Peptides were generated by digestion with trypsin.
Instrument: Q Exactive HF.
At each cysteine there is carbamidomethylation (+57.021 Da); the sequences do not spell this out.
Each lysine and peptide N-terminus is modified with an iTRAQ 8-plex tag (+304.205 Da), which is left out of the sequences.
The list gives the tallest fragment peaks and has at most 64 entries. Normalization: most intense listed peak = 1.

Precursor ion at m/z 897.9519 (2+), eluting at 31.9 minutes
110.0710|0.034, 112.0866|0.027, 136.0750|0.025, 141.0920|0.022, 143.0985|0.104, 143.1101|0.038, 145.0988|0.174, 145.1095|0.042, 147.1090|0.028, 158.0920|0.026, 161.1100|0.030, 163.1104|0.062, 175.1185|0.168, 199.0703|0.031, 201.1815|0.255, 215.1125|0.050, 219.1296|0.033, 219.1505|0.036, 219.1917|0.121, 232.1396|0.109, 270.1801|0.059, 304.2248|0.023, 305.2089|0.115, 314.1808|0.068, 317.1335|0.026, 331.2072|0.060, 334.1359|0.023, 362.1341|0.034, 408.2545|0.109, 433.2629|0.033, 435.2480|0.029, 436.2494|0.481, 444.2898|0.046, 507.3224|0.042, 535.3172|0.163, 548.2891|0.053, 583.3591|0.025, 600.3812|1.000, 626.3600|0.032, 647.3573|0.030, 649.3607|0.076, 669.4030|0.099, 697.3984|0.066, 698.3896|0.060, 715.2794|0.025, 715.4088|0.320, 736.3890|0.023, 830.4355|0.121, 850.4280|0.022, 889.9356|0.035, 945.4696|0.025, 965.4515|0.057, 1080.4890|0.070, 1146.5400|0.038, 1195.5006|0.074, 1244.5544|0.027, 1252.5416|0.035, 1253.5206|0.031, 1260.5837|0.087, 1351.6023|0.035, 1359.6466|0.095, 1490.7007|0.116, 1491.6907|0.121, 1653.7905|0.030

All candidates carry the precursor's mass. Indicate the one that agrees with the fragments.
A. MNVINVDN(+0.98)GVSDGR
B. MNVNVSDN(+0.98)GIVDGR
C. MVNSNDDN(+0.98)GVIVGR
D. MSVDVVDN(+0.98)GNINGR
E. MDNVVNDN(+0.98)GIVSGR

C fits best. In terms of matched b and y ions, the counts are 6 for A, 6 for B, 21 for C, 4 for D and 4 for E.

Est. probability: 99%
Fragment assignments: [(175.1185, "y1"), (232.1396, "y2"), (331.2072, "y3"), (444.2898, "y4"), (600.3812, "y6"), (715.4088, "y7"), (830.4355, "y8"), (945.4696, "y9"), (1146.5400, "y11"), (1260.5837, "y12"), (1359.6466, "y13"), (436.2494, "b1"), (535.3172, "b2"), (649.3607, "b3"), (736.3890, "b4"), (850.4280, "b5"), (965.4515, "b6"), (1080.4890, "b7"), (1195.5006, "b8"), (1252.5416, "b9"), (1351.6023, "b10"), (158.0920, "y1-17"), (215.1125, "y2-17"), (314.1808, "y3-17"), (583.3591, "y6-17"), (698.3896, "y7-17"), (408.2545, "a1"), (507.3224, "a2"), (270.1801, "internal GVI"), (112.0866, "immonium R-17"), (305.2089, "cleaved tag")]